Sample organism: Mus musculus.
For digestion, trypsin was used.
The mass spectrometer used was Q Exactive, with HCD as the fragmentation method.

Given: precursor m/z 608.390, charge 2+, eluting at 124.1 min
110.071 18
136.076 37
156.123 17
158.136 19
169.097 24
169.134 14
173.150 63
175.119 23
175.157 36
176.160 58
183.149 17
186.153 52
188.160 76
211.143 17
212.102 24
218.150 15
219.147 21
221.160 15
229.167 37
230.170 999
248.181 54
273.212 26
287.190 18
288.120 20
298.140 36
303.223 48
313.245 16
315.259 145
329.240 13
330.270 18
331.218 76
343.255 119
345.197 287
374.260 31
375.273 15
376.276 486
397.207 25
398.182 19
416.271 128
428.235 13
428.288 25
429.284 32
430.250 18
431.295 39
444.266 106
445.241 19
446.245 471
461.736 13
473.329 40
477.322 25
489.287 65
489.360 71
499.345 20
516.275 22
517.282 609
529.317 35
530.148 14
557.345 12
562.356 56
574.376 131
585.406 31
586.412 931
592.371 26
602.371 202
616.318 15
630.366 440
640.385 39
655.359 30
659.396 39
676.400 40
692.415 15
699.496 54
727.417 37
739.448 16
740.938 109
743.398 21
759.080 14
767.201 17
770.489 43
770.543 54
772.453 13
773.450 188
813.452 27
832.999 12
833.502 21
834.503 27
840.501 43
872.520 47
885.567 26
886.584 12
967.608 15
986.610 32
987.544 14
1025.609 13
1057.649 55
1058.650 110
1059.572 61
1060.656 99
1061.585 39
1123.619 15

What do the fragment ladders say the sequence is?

The neutral mass of the precursor (m/z 608.390, 2+) is 1214.765 Da.

Starting from water plus a proton (19.018), the y series reads from the C-terminus:
y1 376.276: +357.258 = K(+229.16)
y2 489.360: +113.084 = L/I
y3 586.412: +97.052 = P
y4 699.496: +113.084 = L/I
y ion 885.567: +186.071 = maybe W, or A + D, or E + G; order not shown
From the last y ion to the whole peptide (MH+): 330.21 = T with the terminal +229.16

b series, read from the N-terminus, starting from a proton (1.007):
b1 331.218: +330.211 = T with the terminal +229.16
b2 446.245: +115.027 = D
b3 517.282: +71.037 = A
b4 630.366: +113.084 = L/I
b5 727.417: +97.051 = P
b6 840.501: +113.084 = L/I
Remainder from the last b ion to MH+ minus water: 357.26 = K(+229.16)

Peptide: [TMT6plex]-TDAIPIK[TMT6plex] | calculated mass: 1214.764 Da. The masses do not tell L from I, so that choice is not read from the ladders.

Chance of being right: 99%
Fragment ions: 183.149 is internal IP-CO | 211.143 is internal IP | 230.170 is intact tag | 303.223 is a1 | 331.218 is b1 | 376.276 is y1 | 397.207 is internal DAIP | 428.235 is b2-H2O | 446.245 is b2 | 489.287 is a3 | 489.360 is y2 | 517.282 is b3 | 586.412 is y3 | 602.371 is a4 | 630.366 is b4 | 699.496 is y4 | 727.417 is b5 | 840.501 is b6 | 885.567 is y6 | 886.584 is y6 M+1